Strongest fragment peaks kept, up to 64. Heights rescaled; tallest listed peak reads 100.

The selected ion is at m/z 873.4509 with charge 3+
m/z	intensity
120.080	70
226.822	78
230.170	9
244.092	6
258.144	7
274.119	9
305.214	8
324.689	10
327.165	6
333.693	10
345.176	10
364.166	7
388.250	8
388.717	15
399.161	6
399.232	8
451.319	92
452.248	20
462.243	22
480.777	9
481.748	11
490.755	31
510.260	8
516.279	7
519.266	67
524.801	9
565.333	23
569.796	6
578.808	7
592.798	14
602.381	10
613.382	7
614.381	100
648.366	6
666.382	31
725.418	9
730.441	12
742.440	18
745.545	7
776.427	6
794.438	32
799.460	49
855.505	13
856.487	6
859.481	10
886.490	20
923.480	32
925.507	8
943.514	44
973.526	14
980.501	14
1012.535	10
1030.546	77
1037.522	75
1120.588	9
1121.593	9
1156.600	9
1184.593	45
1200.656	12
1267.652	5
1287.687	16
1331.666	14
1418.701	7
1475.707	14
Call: [+304.2071]-M[+15.9949]LTQEGGFFSGISGSGQYK[+304.2071] 0.60; or [+304.2071]-M[+15.9949]LTQEGGFFSGLSGSGQYK[+304.2071] 0.35
The sequence fits with Ile and with Leu.
Neutral mass: 2617.331 Da
Ion assignments under the best match: 614.381 = y(2); 451.319 = y(1); 1030.546 = y(7); 1037.522 = b(7); 120.080 = immonium F; 799.460 = y(4); 1184.593 = b(8); 943.514 = y(6); 923.480 = b(5); 794.438 = b(4); 666.382 = b(3); 565.333 = b(2); 886.490 = y(5); 452.248 = b(1); 742.440 = y(3); 1287.687 = y(10); 1475.707 = b(11); 1331.666 = b(9); 973.526 = b(7)-CH4SO; 980.501 = b(6); 730.441 = b(4)-CH4SO; 1200.656 = y(9); 345.176 = internal SGIS; 602.381 = b(3)-CH4SO; 859.481 = b(5)-CH4SO; 1012.535 = y(7)-H2O; 725.418 = y(3)-NH3; 1156.600 = a(8); 1121.593 = b(8)-CH4SO M+1; 1120.588 = b(8)-CH4SO; 305.214 = whole tag; 925.507 = y(6)-H2O; 1418.701 = b(10); 258.144 = internal SGI; 648.366 = b(3)-H2O; 244.092 = internal EGG; 776.427 = b(4)-H2O; 1267.652 = b(9)-CH4SO

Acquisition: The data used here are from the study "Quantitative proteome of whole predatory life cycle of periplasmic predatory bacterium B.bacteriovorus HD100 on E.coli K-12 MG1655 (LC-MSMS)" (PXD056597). Sample species: Bdellovibrio bacteriovorus HD100. Sample conditions: strain: HD100 and K-12 MG1655; material: cell pellet; genotype: wild type; medium: Ca/HEPES buffer. Protease: trypsin. MS used: Orbitrap Fusion Lumos.